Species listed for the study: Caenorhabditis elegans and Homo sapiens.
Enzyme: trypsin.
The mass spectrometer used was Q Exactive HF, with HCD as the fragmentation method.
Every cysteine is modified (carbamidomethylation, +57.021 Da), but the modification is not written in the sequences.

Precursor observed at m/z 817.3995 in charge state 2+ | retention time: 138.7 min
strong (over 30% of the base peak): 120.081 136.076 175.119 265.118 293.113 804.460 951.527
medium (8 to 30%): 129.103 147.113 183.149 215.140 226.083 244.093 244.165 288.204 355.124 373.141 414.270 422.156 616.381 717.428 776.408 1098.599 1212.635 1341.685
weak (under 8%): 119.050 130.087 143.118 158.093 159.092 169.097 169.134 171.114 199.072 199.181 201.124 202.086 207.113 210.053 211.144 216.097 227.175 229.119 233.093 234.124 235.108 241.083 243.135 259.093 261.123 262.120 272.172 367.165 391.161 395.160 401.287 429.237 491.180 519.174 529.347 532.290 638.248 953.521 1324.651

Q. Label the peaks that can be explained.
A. y1 = 175.119 | y2 = 288.204 | y3 = 401.287 | y4 = 529.347 | y5 = 616.381 | y6 = 717.428 | y7 = 804.460 | y8 = 951.527 | y9 = 1098.599 | y10 = 1212.635 | y11 = 1341.685 | b2 = 293.113 | b3 = 422.156 | y1-NH3 = 158.093 | y11-NH3 = 1324.651 | b4-NH3 = 519.174 | a2 = 265.118 | int. LL-CO = 199.181 | int. FS-CO = 207.113 | int. SQ = 216.097 | int. EN-H2O = 226.083 | int. LL = 227.175 | int. NF-CO = 234.124 | int. FS = 235.108 | int. EE-H2O = 241.083 | int. EN = 244.093 | int. EE = 259.093 | int. NF = 262.120 | int. ENF = 391.161 | imm F = 120.081 | imm Y = 136.076

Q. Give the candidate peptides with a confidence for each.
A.
1. YEENFFSTSQLLR 99%

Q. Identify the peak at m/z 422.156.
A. The ion at m/z 422.156 is b3, corresponding to the first 3 residues (YEE), charge 1+.

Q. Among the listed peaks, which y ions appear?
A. y1, y2, y3, y4, y5, y6, y7, y8, y9, y10 and y11.

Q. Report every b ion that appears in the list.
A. b2 and b3.

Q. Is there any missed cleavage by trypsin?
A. No missed sites.